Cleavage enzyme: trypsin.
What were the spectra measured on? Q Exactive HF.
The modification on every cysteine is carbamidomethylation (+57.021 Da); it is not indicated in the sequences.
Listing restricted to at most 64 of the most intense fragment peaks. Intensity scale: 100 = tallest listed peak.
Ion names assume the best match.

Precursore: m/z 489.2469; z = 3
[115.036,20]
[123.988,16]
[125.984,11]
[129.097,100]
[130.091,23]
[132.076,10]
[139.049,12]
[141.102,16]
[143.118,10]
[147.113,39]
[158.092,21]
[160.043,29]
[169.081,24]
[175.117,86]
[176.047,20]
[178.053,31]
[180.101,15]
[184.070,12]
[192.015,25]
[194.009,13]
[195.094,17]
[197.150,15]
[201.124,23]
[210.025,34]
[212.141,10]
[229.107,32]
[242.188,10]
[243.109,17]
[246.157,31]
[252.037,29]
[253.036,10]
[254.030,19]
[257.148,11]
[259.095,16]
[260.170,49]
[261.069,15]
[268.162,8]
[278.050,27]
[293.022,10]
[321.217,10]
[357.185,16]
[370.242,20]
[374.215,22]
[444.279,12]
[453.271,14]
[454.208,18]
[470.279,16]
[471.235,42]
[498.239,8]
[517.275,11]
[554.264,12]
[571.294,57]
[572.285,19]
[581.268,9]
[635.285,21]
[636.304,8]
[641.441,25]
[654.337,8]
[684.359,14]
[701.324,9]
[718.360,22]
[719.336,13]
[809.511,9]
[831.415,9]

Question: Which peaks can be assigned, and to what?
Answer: y1 +R 175.117 | y2 +A 246.157 | y3 +Q 374.215 | y5 +M(+15.99)N 635.285 | b2 +KI 242.188 | b3 +Q 370.242 | b4 +M(+15.99) 517.275 | b6 +SN 718.360 | y1-NH3 158.092 | y3-NH3 357.185 | y4-NH3 471.235 | y5-CH4SO 571.294 | b6-NH3 701.324

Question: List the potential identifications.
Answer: KIQM(+15.99)SNLM(+15.99)NQAR (confidence 0.99)